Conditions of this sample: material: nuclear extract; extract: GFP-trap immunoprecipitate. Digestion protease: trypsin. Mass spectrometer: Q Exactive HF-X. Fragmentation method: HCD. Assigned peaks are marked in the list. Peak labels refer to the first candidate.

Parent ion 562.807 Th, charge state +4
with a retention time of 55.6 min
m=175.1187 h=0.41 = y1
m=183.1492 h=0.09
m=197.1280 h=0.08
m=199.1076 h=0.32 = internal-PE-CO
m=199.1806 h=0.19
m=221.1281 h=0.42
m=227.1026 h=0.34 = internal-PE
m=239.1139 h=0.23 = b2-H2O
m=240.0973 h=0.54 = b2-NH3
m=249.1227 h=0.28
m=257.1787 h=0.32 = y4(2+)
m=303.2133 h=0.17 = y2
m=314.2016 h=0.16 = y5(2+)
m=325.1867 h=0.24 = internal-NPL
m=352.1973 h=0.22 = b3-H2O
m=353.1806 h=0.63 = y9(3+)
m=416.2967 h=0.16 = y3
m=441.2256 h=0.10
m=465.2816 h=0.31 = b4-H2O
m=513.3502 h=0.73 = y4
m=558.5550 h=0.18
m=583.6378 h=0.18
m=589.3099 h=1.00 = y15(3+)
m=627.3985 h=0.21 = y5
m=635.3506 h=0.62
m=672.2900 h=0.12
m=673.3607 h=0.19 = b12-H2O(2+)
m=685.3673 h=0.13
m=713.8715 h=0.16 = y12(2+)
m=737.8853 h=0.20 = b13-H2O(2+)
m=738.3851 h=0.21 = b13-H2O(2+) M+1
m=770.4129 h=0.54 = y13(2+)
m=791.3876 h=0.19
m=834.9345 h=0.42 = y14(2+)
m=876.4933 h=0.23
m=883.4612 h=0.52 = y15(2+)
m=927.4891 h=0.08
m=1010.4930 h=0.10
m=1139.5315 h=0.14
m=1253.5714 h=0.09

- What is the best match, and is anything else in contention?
  - QQLLPELVRNGDEENPLKR - 0.99